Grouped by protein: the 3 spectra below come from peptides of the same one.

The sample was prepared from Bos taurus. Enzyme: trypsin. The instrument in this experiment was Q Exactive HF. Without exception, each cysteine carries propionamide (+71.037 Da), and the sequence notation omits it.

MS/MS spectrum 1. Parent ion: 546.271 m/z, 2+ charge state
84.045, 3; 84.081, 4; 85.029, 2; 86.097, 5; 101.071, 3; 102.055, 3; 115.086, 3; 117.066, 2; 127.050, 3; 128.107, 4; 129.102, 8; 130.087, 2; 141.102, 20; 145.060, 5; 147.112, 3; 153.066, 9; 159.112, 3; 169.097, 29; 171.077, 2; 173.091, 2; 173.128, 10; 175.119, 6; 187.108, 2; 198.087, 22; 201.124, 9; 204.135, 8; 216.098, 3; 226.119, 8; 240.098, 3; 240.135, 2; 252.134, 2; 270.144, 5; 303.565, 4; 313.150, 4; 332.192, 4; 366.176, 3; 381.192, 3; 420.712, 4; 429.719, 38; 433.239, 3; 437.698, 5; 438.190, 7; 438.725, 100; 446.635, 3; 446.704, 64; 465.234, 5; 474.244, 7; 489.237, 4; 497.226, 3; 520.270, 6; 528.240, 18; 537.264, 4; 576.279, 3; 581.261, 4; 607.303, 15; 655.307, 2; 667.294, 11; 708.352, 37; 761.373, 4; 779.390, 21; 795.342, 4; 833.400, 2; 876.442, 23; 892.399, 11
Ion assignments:
m/z 147.112: y1 +K
m/z 204.135: y2 +G
m/z 332.192: y3 +Q
m/z 433.239: y4 +T
m/z 520.270: y5 +S
m/z 607.303: y6 +S
m/z 708.352: y7 +T
m/z 779.390: y8 +A
m/z 876.442: y9 +P
m/z 438.725: y9++
m/z 474.244: y10++ +A
m/z 145.060: b2 +GS
m/z 216.098: b3 +A
m/z 313.150: b4 +P
m/z 129.102: y1-H2O
m/z 130.087: y1-NH3
m/z 187.108: y2-NH3
m/z 761.373: y8-H2O
m/z 381.192: y8-H2O++
m/z 429.719: y9-H2O++
m/z 465.234: y10-H2O++
m/z 127.050: b2-H2O
m/z 198.087: b3-H2O
m/z 366.176: b5-H2O
m/z 117.066: a2
m/z 537.264: prec-H2O++
m/z 141.102: internal-AP-CO
m/z 169.097: internal-AP
m/z 173.091: internal-AT
m/z 240.135: internal-APA
m/z 252.134: internal-PAT-H2O
m/z 270.144: internal-PAT
m/z 84.045: Q-NH3 immonium
m/z 84.081: K-NH3 immonium
m/z 101.071: Q immonium
Suggested sequence: GSAPATSSTQGK (confidence 99%)

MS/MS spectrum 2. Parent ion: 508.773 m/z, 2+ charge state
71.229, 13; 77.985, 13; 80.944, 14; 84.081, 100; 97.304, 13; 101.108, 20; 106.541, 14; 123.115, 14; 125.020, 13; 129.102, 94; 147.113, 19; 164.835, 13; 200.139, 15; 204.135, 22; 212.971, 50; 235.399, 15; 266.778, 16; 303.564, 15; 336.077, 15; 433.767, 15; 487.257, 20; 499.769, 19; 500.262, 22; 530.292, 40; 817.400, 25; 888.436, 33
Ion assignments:
m/z 147.113: y1 +K
m/z 204.135: y2 +G
m/z 530.292: y5 +PTQ
m/z 817.400: y8 +ESA
m/z 888.436: y9 +A
m/z 200.139: b2 +KA
m/z 487.257: b5 +ESA
m/z 129.102: y1-H2O
m/z 101.108: a1
m/z 499.769: prec-H2O++
m/z 500.262: prec-NH3++
m/z 84.081: K-NH3 immonium
Suggested sequence: KAESAPTQGK (confidence 99%)

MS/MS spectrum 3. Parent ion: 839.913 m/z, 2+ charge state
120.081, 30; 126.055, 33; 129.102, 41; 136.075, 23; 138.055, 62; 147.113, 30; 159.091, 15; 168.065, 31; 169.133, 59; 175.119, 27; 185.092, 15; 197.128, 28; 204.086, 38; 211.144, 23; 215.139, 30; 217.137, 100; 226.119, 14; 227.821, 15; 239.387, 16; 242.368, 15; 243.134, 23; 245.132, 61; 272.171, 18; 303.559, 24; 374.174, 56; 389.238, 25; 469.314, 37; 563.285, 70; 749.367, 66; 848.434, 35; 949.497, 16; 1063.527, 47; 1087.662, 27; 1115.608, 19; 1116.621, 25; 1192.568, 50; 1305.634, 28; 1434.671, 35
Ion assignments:
m/z 147.113: y1 +K
m/z 389.238: y3 +LE
m/z 563.285: y4 +C
m/z 749.367: y5 +W
m/z 848.434: y6 +V
m/z 1063.527: y8 +SQ
m/z 1192.568: y9 +E
m/z 245.132: b2 +LM
m/z 374.174: b3 +E
m/z 129.102: y1-H2O
m/z 217.137: a2
m/z 215.139: internal-EL-CO
m/z 243.134: internal-EL
m/z 159.091: W immonium
Suggested sequence: LMELESQVWCLEK (confidence 99%)

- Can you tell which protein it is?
  Ribosome binding protein 1 (RRBP1, F1MDC1).